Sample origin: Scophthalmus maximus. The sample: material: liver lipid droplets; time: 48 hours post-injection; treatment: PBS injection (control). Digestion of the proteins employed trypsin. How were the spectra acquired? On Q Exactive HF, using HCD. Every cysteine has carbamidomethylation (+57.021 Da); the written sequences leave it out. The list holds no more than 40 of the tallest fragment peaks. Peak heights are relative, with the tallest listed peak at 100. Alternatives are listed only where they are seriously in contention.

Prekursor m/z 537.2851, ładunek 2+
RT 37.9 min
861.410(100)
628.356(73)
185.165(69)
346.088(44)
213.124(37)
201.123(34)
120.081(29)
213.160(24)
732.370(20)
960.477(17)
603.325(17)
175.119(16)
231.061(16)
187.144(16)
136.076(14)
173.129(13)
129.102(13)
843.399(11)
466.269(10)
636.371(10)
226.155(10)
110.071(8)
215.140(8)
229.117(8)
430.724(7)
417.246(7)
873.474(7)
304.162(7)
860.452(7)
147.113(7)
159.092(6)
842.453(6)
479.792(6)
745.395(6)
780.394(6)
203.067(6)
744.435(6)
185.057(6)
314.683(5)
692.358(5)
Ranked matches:
1. LVEEWLER 99%
Share of listed intensity explained: 47% | Neutral mass: 1072.556 Da | Order not fixed by the main ion series: none
Fragment matches: imm(W) 159.092 | y1 175.119 | a2 185.165 | int(VE-28) 201.123 | b2 213.160 | int(VE) 229.117 | y2 304.162 | y3 417.246 | y4 603.325 | y5 732.370 | y6-18 843.399 | y6 861.410 | y7 960.477